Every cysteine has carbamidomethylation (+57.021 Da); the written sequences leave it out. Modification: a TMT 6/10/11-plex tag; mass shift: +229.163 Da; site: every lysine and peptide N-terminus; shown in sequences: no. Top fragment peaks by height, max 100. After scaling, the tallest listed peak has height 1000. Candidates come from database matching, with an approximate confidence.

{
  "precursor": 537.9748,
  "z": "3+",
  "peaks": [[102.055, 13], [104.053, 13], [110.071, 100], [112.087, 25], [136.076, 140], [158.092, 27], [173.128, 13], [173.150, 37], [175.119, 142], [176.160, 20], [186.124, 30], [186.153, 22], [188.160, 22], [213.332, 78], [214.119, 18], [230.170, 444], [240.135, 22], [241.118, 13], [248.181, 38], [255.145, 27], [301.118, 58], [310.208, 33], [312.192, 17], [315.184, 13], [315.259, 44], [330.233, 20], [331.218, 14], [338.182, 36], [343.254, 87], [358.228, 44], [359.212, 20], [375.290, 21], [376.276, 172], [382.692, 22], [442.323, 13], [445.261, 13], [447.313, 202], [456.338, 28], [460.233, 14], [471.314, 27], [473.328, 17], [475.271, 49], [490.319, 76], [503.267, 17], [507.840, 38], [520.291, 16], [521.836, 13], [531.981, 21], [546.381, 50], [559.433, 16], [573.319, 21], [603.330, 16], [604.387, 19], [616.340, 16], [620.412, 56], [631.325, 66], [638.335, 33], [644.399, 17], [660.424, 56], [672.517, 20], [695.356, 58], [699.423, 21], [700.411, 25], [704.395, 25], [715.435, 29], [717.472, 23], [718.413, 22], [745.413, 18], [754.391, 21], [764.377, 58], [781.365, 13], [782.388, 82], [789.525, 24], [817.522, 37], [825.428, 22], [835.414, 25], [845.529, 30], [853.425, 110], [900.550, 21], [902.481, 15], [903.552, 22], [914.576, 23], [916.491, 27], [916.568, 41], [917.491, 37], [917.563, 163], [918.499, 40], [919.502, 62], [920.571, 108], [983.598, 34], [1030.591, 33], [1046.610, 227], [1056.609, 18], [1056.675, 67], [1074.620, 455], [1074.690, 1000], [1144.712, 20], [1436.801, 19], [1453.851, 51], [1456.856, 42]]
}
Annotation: y1 +K 376.28, y2 +A 447.31, y3 +V 546.38, y4 +N 660.42, y7 +SAV 917.56, b3 +STG 475.27, b4 +Y 638.34, b5 +G 695.36, b6 +S 782.39, b7 +A 853.43, b6-H2O 764.38, b7-H2O 835.41, a6 754.39, a7 825.43, Y immonium 136.08, tag ion 230.17
Proposed peptide: STGYGSAVNVAK
Reliability: 99%
Precursor mass error: -0.5 ppm
Explained intensity: 28%
Measured neutral mass: 1610.903 Da
Residues whose order the peaks leave open: S1-G3

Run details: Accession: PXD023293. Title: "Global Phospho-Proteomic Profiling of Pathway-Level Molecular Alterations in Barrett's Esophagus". Derived from Homo sapiens. Sample details: material: esophageal biopsy; multiplexed: Barrett's esophagus, paired adjacent normal and non-Barrett's control biopsies. Protease: trypsin. Acquired on Q Exactive HF-X. Peaks come from MaxQuant's processed lists, in which most multiply charged fragments are given as 1+.